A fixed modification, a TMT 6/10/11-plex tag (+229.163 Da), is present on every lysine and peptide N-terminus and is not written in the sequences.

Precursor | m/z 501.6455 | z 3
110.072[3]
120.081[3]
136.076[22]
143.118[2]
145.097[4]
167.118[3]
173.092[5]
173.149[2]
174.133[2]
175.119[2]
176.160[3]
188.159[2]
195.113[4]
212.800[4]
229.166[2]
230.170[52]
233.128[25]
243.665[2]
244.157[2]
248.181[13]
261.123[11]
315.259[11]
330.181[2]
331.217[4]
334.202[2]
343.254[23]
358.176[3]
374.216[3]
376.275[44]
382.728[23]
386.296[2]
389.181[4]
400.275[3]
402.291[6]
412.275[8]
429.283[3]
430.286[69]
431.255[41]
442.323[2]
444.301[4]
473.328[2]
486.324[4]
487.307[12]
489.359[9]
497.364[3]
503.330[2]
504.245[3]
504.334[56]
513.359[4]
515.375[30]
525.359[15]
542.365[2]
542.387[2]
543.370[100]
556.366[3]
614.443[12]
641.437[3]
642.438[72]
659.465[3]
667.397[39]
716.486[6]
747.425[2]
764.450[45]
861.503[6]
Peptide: ISLVPPYQK
Certainty: 0.99
PTMs: only the fixed ones
Formula: C66[13C]8H121N13[15N]2O17
Monoisotopic mass: 1501.9274 Da
Share of listed intensity explained: 87%
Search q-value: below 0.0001
Protein: Protein phosphatase 1 regulatory subunit 3A (PPP1R3A, A0A5F5Q4B8)
Observed mass: 1501.915 Da
Residues the ladder does not order: none
Annotated peaks: 136.076 (imm(Y)), 167.118 (internal PP-CO), 195.113 (internal PP), 230.170 (intact tag), 233.128 (internal PY-CO), 244.157 (y2-NH3 2+), 261.123 (internal PY), 315.259 (a1), 334.202 (y3 2+), 343.254 (b1), 358.176 (internal PPY), 374.216 (y4-NH3 2+), 376.275 (y1), 382.728 (y4 2+), 389.181 (internal PYQ), 402.291 (a2), 412.275 (b2-H2O), 430.286 (b2), 431.255 (y5 2+), 486.324 (y2-H2O), 487.307 (y2-NH3), 504.334 (y2), 515.375 (a3), 525.359 (b3-H2O), 543.370 (b3), 614.443 (a4), 642.438 (b4), 667.397 (y3), 747.425 (y4-NH3), 764.450 (y4), 861.503 (y5)

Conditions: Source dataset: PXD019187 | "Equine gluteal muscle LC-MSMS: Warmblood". The sample was sourced from Equus caballus. Experimental condition: strain: Warmblood; material: gluteus medius muscle; mixed groups: myofibrillar myopathy and control horses in one TMT10 set; extract: RIPA buffer protein extract, tryptic peptides. Proteins were proteolysed with trypsin. Mass spectrometer used: Q Exactive HF.